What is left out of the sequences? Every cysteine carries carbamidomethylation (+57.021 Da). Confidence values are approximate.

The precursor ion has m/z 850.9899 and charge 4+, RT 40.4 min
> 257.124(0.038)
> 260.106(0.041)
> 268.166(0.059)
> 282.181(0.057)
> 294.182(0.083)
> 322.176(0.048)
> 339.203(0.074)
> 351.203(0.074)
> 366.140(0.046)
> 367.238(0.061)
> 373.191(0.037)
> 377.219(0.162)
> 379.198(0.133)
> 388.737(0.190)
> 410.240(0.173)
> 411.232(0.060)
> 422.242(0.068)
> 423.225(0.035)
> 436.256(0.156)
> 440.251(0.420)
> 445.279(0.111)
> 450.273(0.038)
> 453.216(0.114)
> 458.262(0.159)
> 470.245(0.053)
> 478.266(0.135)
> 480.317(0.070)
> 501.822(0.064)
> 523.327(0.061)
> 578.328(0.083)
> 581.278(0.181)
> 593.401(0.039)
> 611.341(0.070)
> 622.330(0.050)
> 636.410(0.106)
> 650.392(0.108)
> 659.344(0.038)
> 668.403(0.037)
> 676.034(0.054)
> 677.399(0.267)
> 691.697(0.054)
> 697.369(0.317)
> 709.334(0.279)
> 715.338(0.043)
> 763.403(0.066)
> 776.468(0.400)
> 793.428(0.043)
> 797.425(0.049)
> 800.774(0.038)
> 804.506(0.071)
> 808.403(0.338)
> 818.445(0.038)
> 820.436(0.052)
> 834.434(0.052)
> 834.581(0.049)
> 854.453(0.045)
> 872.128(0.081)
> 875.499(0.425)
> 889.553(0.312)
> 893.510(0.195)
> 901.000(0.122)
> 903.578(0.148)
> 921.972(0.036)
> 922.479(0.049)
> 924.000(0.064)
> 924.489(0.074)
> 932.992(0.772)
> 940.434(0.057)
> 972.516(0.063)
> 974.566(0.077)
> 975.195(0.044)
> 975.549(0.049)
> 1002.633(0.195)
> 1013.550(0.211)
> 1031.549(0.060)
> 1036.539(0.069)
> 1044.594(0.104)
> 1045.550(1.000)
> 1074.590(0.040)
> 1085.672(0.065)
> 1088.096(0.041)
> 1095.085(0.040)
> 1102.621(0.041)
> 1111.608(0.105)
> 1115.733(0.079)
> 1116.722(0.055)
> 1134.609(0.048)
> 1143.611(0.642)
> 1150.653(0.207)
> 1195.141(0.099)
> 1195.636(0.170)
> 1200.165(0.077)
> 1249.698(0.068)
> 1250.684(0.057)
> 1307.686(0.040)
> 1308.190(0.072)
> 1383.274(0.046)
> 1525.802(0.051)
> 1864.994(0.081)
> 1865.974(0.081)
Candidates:
1. ILPLAQPAVVLPVPQPEIM[Oxidation]EVPKAKDTVYTK	0.90
Modified residues: oxidation on M19; Monoisotopic mass: 3399.9091 Da; Precursor error: +6.3 ppm; Intensity explained: 47%; Precursor neutral mass: 3399.930 Da; Residues the ladder does not order: I1-Q6, P7-A8, P14-Q15, P16-I18, M19-E20, P22-A24, K25-D26, T27-V28, Y29-K31
Interpreted peaks:
y3	411.232
y5	611.341
y7	854.453
y10	1150.653
y11	1249.698
y13	1525.802
y13^2+	763.403
y16	1864.994
y16^2+	932.992
y16^3+	622.330
y18^2+	1045.550
y18^3+	697.369
y19^2+	1095.085
y20^2+	1143.611
y21^2+	1200.165
y25^2+	1383.274
b6	636.410
b8	804.506
b9	903.578
b10	1002.633
b11	1115.733
y6-NH3	709.334
y16-CH4SO^2+	901.000
y16-H2O^2+	924.000
y16-NH3^2+	924.489
y18-CH4SO^2+	1013.550
y18-H2O^2+	1036.539
y20-CH4SO^2+	1111.608
y20-H2O^2+	1134.609
internal PAV	268.166
internal PLA	282.181
internal PVP	294.182
internal PAVV	367.238
internal PLAQ	410.240
internal PVPQ	422.242
internal PAVVL	480.317
internal PEIM[Oxidation]EV	715.338

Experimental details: The sample comes from Homo sapiens. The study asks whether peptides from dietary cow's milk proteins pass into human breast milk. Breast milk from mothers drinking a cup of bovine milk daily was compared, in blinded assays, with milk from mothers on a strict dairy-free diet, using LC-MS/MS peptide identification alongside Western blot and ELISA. Breast milk peptide extracts analysed by HPLC-high resolution MS/MS on a Q Exactive instrument; peptides matched to bovine milk proteins. Sample details: material: breast milk. Fragmentation type: HCD.